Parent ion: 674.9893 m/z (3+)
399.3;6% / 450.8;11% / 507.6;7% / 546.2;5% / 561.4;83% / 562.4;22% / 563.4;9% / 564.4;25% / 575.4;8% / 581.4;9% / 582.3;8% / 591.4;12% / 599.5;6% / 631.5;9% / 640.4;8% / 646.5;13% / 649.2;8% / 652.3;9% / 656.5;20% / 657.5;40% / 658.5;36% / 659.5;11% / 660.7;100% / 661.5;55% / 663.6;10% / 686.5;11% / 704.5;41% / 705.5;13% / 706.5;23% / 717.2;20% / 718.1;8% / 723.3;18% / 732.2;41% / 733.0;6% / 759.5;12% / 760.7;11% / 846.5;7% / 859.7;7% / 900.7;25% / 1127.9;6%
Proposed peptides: {"TDC[+71.0371]LSLPSFENAIPMGEK": "long shot, 35%", "other": "likely, 65%"}
Neutral mass: 2021.946 Da
Ion assignments: 660.7 y12++, 561.4 y5, 732.2 b13++, 704.5 b6, 657.5 y6-NH3, 562.4 y5 M+1, 656.5 y6-H2O, 717.2 y13++, 723.3 b13-H2O++, 705.5 b6 M+1, 591.4 b5, 686.5 b6-H2O, 859.7 y8

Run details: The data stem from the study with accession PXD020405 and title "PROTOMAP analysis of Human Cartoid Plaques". This one is from Homo sapiens. Digestion protease: trypsin. Fragmentation was done with CID. MS2 resolution: low (0.5 m/z tolerance).